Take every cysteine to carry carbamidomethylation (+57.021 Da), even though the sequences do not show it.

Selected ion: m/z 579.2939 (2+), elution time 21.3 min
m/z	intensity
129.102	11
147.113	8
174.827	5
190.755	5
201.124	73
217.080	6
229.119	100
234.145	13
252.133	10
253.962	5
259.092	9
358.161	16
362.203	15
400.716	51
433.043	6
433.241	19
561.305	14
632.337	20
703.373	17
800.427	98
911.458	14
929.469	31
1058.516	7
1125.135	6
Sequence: VEEPAAQASQK 99%
Modified residues: none | Calculated mass: 1156.5724 Da | Mass error: +0.7 ppm | Intensity explained: 90% | Cleavages seen: 9 of 10 | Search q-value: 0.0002 | Species: Ramazzottius varieornatus | Measured neutral mass: 1156.573 Da | Order not shown by the fragments: S9-Q10
Fragment matches:
129.102	y1-H2O
147.113	y1
201.124	a2
229.119	b2
259.092	EE internal
358.161	b3
362.203	y3
400.716	y8^2+
433.241	y4
561.305	y5
632.337	y6
703.373	y7
800.427	y8
911.458	y9-H2O
929.469	y9
1058.516	y10

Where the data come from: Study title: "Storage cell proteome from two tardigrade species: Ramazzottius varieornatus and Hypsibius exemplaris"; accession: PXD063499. Organisms in this study: Ramazzottius varieornatus and Hypsibius exemplaris. Sample details: material: storage cells; treatment: starved 48 h. The peptides result from digestion with trypsin. The measurements used Orbitrap Exploris 480 as the mass spectrometer and HCD for fragmentation.